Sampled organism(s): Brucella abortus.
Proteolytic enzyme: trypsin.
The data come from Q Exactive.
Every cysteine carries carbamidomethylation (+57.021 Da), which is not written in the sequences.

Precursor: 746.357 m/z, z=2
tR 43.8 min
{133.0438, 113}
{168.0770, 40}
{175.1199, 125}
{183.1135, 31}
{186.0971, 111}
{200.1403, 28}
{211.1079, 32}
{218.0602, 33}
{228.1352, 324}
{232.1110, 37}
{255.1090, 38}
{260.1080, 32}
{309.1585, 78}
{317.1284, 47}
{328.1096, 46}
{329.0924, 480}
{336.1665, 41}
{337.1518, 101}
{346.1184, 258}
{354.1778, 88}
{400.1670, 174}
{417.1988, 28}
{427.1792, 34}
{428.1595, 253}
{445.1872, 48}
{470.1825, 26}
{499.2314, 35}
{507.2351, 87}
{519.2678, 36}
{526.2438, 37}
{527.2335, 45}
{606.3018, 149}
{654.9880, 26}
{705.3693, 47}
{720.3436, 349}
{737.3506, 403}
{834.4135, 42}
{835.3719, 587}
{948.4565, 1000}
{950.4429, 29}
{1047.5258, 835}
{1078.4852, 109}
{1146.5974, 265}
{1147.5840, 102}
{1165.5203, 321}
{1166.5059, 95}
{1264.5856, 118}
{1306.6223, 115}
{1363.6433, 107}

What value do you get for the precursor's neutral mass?
Taking the proton mass 1.00728 off the m/z and then multiplying by 2 gives 1490.699 Da.

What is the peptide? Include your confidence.
#1 QGCVVIDNSSAWR [99%]

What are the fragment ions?
y_8 (948.4565) | y_9 (1047.5258) | y_7 (835.3719) | b_3-NH3 (329.0924) | parent-H2O^2 (737.3506) | y_6 (720.3436) | y_10 (1146.5974) | b_3 (346.1184) | b_4-NH3 (428.1595) | y_5 (606.3018) | y_1 (175.1199) | y_11 (1306.6223) | Imm-C(cam) (133.0438) | y_12 (1363.6433) | b_4 (445.1872) | internal GCV (317.1284) | b_3-H2O (328.1096) | b_5-NH3 (527.2335) | b_2-H2O (168.0770) | internal CV-CO (232.1110) | b_5-H2O (526.2438) | y_4 (519.2678) | b_4-H2O (427.1792) | internal GC (218.0602) | internal CV (260.1080)

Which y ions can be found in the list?
y1, y4, y5, y6, y7, y8, y9, y10, y11 and y12.

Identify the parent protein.
Aspartate-semialdehyde dehydrogenase (asd, Q579A8), residues 87 to 99.